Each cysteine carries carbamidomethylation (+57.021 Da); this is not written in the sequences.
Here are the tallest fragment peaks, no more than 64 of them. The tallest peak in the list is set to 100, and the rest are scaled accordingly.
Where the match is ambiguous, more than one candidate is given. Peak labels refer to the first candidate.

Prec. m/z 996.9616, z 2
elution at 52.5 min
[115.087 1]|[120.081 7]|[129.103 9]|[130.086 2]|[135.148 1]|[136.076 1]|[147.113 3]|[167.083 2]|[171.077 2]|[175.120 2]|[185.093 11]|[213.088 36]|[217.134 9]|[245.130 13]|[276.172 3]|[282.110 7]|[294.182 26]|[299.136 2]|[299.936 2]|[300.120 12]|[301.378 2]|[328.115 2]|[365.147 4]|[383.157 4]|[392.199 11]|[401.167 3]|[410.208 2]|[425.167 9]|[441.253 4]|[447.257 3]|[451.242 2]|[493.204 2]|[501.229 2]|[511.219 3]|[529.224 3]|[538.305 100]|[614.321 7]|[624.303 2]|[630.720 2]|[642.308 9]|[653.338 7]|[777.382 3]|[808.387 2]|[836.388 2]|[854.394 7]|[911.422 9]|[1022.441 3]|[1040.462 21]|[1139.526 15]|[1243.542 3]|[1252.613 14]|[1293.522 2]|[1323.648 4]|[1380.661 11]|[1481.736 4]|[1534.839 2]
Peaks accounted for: {"120.081": "imm(F)", "129.103": "y1-H2O", "130.086": "y1-NH3", "147.113": "y1", "185.093": "a2", "213.088": "b2", "217.134": "int PF-CO", "245.130": "int PF", "276.172": "y2-H2O", "282.110": "int PDS-H2O", "294.182": "y2", "300.120": "int PDS", "328.115": "int DPD", "392.199": "int PFF", "401.167": "int PDST", "425.167": "b4", "441.253": "y3", "529.224": "int PDSTGA", "538.305": "y4", "653.338": "y5", "836.388": "b9-H2O", "854.394": "b9", "911.422": "y7", "1022.441": "y8-H2O", "1040.462": "y8", "1139.526": "y9", "1252.613": "y10", "1323.648": "y11", "1380.661": "y12", "1481.736": "y13"}
Rank 1: PDPDSTGALVEEEDPFFK
How sure: 0.99
Modifications: none
Matched intensity: 84%
Bond coverage: 14 of 17
Protein match: Pigment epithelium-derived factor (SERPINF1, P36955)
Position in protein: 31-48
Taxon: Homo sapiens
Observed mass: 1991.909 Da
Stretches of unproven order: P1-D2, P3-D4

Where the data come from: Derived from Homo sapiens. Peptide fragmentation: HCD.